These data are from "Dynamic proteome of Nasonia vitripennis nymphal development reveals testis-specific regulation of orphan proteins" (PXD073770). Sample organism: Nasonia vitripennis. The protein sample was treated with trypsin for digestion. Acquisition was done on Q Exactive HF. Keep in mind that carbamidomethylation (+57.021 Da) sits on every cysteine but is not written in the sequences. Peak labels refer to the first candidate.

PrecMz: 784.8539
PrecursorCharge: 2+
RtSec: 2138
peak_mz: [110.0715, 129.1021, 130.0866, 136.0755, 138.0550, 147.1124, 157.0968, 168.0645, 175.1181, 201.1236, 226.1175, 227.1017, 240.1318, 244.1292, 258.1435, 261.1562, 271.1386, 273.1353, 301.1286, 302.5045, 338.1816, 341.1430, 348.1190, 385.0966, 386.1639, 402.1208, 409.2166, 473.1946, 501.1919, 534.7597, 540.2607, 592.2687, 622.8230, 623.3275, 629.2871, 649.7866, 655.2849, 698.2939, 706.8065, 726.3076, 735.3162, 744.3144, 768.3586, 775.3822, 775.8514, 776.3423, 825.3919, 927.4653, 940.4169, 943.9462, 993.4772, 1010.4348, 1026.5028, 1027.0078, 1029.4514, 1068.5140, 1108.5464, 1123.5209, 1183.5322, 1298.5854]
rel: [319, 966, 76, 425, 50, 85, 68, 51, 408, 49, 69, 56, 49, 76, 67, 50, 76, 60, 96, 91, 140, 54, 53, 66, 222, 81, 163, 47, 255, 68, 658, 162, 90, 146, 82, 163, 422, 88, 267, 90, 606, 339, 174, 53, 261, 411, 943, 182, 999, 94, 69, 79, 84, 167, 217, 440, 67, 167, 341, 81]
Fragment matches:
| m/z | ion |
|---|---|
| 175.1181 | y1 +R |
| 338.1816 | y2 +Y |
| 409.2166 | y3 +A |
| 540.2607 | y4 +M |
| 655.2849 | y5 +D |
| 768.3586 | y6 +I |
| 825.3919 | y7 +G |
| 940.4169 | y8 +D |
| 1068.5140 | y9 +K |
| 534.7597 | y9^2 |
| 1183.5322 | y10 +D |
| 592.2687 | y10^2 |
| 649.7866 | y11^2 +D |
| 706.8065 | y12^2 +N |
| 735.3162 | y13^2 +G |
| 157.0968 | b2 +VG |
| 271.1386 | b3 +N |
| 386.1639 | b4 +D |
| 501.1919 | b5 +D |
| 629.2871 | b6 +K |
| 744.3144 | b7 +D |
| 1029.4514 | b10 +GID |
| 698.2939 | y12-NH3^2 |
| 726.3076 | b7-H2O |
| 129.1021 | a2 |
| 473.1946 | a5 |
| 775.8514 | p-H2O^2 |
| 776.3423 | p-NH3^2 |
| 244.1292 | internal DK |
| 136.0755 | imm(Y) |
Match: VGNDDKDGIDMAYR
Confidence: 99%
PTMs: none | Calculated mass: 1567.6937 Da | Precursor mass error: -0.3 ppm | Intensity explained: 78% | Bonds covered: 13 of 13 | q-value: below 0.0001 | Species: Nasonia vitripennis